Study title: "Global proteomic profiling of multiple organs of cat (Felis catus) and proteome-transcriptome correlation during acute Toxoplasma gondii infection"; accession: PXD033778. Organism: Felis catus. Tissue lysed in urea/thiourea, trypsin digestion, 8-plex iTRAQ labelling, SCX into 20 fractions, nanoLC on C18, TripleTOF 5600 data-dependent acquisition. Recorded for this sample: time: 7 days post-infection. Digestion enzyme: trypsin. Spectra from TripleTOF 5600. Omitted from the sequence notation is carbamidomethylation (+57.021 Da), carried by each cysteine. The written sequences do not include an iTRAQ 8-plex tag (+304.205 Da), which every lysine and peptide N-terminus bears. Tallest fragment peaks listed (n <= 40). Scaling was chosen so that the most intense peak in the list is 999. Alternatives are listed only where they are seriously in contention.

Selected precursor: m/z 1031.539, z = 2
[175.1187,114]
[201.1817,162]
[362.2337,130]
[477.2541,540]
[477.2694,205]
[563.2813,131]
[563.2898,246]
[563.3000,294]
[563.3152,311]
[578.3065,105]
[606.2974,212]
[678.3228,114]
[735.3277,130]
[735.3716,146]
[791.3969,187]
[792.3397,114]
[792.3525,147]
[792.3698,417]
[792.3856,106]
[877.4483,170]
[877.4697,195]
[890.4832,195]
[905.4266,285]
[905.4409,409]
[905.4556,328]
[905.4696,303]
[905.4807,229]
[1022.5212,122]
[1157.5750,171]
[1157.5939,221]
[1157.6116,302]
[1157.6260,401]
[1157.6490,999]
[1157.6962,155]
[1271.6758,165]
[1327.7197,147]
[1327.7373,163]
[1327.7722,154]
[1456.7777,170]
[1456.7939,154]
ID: GDEEGIPAVVIDMSGLR (secure)
Molecular formula: C81[13C]7H148N23[15N]O30S; Calculated mass: 2061.0719 Da; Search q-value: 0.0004; Protein: Lymphocyte cytosolic protein 1 (LCP1, A0ABI7ZKA3); Residues: 434-450
Matched peaks: y1 +R = 175.12, y5 = 563.30, y6 +D = 678.32, y7 +I = 791.40, y8 +V = 890.48, y11 +PAV = 1157.63, y13 +GI = 1327.74, y14 +E = 1456.78, b1 +G = 362.23, b2 +D = 477.25, b3 +E = 606.30, b5 +EG = 792.37, b6 +I = 905.46, b10 = 1271.68, a3 = 578.31, precursor-H2O²⁺ = 1022.52